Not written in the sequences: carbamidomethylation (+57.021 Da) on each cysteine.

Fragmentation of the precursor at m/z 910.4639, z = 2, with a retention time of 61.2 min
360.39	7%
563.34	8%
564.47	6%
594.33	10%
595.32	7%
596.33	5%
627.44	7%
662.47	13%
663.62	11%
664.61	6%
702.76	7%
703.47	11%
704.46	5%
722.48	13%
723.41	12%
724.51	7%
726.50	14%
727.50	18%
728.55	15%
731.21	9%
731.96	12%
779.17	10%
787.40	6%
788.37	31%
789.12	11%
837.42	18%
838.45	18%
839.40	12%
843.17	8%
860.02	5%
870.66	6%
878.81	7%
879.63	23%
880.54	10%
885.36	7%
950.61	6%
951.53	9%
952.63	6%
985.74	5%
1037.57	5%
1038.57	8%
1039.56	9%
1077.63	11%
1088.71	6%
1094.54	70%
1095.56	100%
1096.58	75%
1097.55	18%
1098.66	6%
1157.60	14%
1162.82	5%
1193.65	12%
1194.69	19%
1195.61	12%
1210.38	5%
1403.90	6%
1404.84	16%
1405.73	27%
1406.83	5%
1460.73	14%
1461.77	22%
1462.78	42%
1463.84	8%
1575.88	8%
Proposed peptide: M(ox)VLGPLVGSIDQGTSSSR
How sure: 0.99
Modified residues: oxidation on M1 | Formula: C75H130N22O28S | Theoretical neutral mass: 1818.9146 Da | Precursor mass error: -0.7 ppm | Explained intensity: 24% | Organism: Gallus gallus | Observed mass: 1818.913 Da
Assignments:
ion	m/z
y6	594.33
y7	722.48
y8	837.42
y9	950.61
y10	1037.57
y11	1094.54
y12	1193.65
y14	1403.90
y15	1460.73
y15^2	731.21
y16^2	787.40
b3	360.39
b6	627.44
b7	726.50
b9	870.66
b11	1098.66
y11-NH3	1077.63

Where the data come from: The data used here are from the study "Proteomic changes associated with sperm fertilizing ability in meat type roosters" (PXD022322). Sampled organism(s): Gallus gallus. Recorded for this sample: material: spermatozoa. The proteins underwent trypsin digestion. Instrument of acquisition: LTQ Orbitrap Velos. The fragment scans are low resolution (about ±0.5 m/z).